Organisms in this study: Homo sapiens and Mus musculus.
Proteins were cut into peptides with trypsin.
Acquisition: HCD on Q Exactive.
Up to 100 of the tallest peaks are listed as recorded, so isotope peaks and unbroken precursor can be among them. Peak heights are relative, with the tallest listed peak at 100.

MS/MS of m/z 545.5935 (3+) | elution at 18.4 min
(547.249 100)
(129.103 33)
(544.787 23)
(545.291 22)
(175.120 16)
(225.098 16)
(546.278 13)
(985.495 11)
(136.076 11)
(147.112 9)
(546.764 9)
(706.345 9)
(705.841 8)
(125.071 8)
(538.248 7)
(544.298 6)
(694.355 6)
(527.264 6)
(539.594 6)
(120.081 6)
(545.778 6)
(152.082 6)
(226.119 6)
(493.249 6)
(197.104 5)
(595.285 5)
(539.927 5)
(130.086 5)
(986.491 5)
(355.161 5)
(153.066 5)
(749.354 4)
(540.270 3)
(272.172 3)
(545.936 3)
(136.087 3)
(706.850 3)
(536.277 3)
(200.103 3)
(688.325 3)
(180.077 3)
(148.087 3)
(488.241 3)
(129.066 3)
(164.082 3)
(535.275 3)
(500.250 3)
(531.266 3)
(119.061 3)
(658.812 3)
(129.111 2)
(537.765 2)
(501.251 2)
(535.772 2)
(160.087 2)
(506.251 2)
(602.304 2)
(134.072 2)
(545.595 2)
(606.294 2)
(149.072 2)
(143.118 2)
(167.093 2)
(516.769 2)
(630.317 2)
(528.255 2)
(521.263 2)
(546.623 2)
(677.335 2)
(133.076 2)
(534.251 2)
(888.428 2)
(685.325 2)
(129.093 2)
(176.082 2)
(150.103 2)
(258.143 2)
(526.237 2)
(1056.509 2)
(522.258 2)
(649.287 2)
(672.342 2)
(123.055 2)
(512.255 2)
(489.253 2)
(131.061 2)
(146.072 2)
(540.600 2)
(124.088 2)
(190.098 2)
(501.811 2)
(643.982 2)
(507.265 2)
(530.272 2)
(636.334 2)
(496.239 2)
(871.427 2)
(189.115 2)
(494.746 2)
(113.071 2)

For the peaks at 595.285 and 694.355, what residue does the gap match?
Peak-to-peak difference 99.070; matches valine (V), residue mass 99.068.

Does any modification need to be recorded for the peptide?
Yes. Present: carbamidomethylation on H8.

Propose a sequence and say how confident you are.
#1 HSPQEAPH[+57.0215]VQYER	90%

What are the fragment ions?
| m/z | ion |
|---|---|
| 136.076 | immonium Y |
| 175.120 | y1 |
| 197.104 | a2 |
| 225.098 | b2 |
| 355.161 | int PQE |
| 493.249 | y7(2+) |
| 539.594 | parent-H2O(3+) |
| 539.927 | parent-H2O(3+) iso1 |
| 545.595 | parent(3+) |
| 595.285 | y4 |
| 677.335 | y5-NH3 |
| 694.355 | y5 |
| 705.841 | y11(2+) |
| 706.345 | y11(2+) iso1 |
| 706.850 | y11(2+) iso2 |
| 749.354 | y12(2+) |
| 888.428 | y6 |
| 985.495 | y7 |
| 986.491 | y7 iso1 |
| 1056.509 | y8 |

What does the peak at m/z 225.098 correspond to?
The peak at m/z 225.098 belongs to b2, i.e. the first 2 residues (HS), charge 1+.